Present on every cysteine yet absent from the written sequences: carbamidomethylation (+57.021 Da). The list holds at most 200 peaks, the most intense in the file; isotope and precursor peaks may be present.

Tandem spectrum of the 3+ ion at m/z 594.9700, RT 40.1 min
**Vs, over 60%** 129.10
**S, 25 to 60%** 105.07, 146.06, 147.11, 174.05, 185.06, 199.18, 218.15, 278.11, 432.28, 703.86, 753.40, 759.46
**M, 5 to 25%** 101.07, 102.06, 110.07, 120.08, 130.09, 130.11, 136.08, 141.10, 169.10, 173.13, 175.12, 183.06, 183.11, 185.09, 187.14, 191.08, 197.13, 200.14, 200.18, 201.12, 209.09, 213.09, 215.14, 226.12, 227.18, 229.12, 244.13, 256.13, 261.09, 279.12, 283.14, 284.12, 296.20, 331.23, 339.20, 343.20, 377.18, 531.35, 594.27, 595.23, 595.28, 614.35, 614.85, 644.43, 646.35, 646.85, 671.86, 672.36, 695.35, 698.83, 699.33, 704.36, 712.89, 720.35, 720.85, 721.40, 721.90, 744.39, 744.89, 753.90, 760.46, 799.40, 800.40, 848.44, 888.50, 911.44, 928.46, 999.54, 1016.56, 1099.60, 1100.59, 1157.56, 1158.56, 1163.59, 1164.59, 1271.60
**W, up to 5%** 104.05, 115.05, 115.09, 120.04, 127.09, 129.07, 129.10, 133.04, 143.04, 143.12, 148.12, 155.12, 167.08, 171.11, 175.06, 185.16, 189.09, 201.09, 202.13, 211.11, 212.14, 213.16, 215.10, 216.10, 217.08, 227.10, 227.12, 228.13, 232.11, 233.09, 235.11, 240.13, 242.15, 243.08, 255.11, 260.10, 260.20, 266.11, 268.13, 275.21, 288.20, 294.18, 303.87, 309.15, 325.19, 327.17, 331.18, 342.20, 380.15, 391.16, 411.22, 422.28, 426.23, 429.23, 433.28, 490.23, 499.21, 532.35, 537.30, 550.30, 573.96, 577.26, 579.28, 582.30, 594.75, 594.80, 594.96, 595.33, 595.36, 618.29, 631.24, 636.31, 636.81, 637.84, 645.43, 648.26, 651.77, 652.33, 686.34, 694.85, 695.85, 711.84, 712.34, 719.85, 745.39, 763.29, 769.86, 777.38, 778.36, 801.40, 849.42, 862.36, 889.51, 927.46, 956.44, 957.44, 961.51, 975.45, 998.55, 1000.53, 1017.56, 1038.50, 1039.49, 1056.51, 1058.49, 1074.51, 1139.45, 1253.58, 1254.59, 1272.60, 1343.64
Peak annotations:
m/z 147.11: y1 +K
m/z 218.15: y2 +A
m/z 331.23: y3 +L
m/z 432.28: y4 +T
m/z 531.35: y5 +V
m/z 644.43: y6 +L
m/z 759.46: y7 +D
m/z 888.50: y8 +E
m/z 1016.56: y9 +Q
m/z 1163.59: y10 +M[+15.9949]
m/z 582.30: y10^2+
m/z 646.35: y11^2+ +K
m/z 703.86: y12^2+ +D
m/z 753.40: y13^2+ +V
m/z 848.44: y14^2+ +W[+3.9949]
m/z 278.11: b2 +SW[+3.9949]
m/z 377.18: b3 +V
m/z 1139.45: b9
m/z 129.10: y1-H2O
m/z 130.09: y1-NH3
m/z 200.14: y2-H2O
m/z 201.12: y2-NH3
m/z 998.55: y9-H2O
m/z 999.54: y9-NH3
m/z 1099.60: y10-CH4SO
m/z 550.30: y10-CH4SO^2+
m/z 614.35: y11-CH4SO^2+
m/z 637.84: y11-NH3^2+
m/z 671.86: y12-CH4SO^2+
m/z 694.85: y12-H2O^2+
m/z 695.35: y12-NH3^2+
m/z 721.40: y13-CH4SO^2+
m/z 744.39: y13-H2O^2+
m/z 744.89: y13-NH3^2+
m/z 260.10: b2-H2O
m/z 343.20: int VDK
m/z 391.16: int DKM[+15.9949]
m/z 429.23: int DLVT
m/z 490.23: int VDKM[+15.9949]
m/z 101.07: Q immonium
m/z 102.06: E immonium
m/z 104.05: M immonium
m/z 130.11: y1-H2O isotope
m/z 148.12: y1 isotope
m/z 202.13: y2-NH3 isotope
m/z 279.12: b2 isotope
m/z 433.28: y4 isotope
m/z 532.35: y5 isotope
m/z 614.85: y11-CH4SO^2+ isotope
m/z 645.43: y6 isotope
m/z 646.85: y11^2+ isotope
m/z 672.36: y12-CH4SO^2+ isotope
m/z 695.85: y12-NH3^2+ isotope
m/z 704.36: y12^2+ isotope
m/z 721.90: y13-CH4SO^2+ isotope
m/z 745.39: y13-NH3^2+ isotope
m/z 753.90: y13^2+ isotope
m/z 760.46: y7 isotope
m/z 889.51: y8 isotope
m/z 1000.53: y9-NH3 isotope
m/z 1017.56: y9 isotope
m/z 1164.59: y10 isotope
Proposed sequence: SW[+3.9949]VDKM[+15.9949]QEDLVTLAK (confidence 90%)
Molecular formula: C77H127N19O27S
Calculated monoisotopic mass: 1781.8870 Da
Precursor error: +0.7 ppm
Matched intensity: 49%
Bond coverage: 14 of 14
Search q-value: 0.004
Protein match: Voltage-dependent calcium channel subunit alpha-2/delta-1 (CACNA2D1, P54289)

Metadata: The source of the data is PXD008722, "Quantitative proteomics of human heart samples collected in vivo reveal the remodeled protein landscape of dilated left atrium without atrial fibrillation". The sample was obtained from Homo sapiens. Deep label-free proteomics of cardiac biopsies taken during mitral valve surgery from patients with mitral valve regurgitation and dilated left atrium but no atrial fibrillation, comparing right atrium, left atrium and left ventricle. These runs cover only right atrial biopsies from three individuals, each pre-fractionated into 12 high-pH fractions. Recorded for this sample: material: right atrium biopsy; clinical group: mitral valve regurgitation; fraction: 3. The protein sample was treated with trypsin for digestion. Data were collected with HCD fragmentation on Q Exactive.